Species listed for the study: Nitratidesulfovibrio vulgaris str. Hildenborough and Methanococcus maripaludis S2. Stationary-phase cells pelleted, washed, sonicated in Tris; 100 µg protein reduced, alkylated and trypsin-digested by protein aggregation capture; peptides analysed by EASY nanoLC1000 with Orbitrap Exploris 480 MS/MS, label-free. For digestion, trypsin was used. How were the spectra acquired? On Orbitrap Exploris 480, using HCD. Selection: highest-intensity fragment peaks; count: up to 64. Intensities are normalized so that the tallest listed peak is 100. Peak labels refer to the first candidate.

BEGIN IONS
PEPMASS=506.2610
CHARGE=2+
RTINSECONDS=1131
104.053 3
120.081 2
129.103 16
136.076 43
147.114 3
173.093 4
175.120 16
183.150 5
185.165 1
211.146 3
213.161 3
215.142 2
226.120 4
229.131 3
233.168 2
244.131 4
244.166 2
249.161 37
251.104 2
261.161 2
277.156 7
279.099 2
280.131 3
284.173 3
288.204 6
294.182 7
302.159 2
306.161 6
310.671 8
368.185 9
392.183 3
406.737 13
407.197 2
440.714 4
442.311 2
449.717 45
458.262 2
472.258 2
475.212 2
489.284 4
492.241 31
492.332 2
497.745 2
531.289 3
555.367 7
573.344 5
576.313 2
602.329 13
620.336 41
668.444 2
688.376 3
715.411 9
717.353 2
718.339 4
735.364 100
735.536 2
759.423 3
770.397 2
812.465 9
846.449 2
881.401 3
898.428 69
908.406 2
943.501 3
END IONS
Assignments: {"immonium M": 104.053, "immonium Y": 136.076, "y1": 175.120, "internal DK": 244.131, "a2": 249.161, "internal YD-28": 251.104, "b2": 277.156, "internal YD": 279.099, "y4-17^2": 302.159, "y2": 306.161, "y4^2": 310.671, "y5^2": 368.185, "b3": 392.183, "internal YDK": 407.197, "y6-18^2": 440.714, "y6^2": 449.717, "y3-17": 475.212, "y3": 492.241, "precursor-17^2": 497.745, "y4": 620.336, "y5-18": 717.353, "y5-17": 718.339, "y5": 735.364, "y6-17": 881.401, "y6": 898.428}
First choice: IYDKWMR
Match confidence: 0.99
Modifications: none | Calculated monoisotopic mass: 1010.5008 Da | Precursor mass error: +6.6 ppm | Explained intensity: 73% | Protein match: Amino acid ABC transporter, periplasmic amino acid-binding protein (DVU_0966, Q72DG3) | Location: 257-263 | Order taken from the database: none
Likely also present: EAPLAQDLR, 2+, precursor 506.78. Ions: y2 288.204, y4 531.289, y5 602.329, y6 715.411, y7 812.465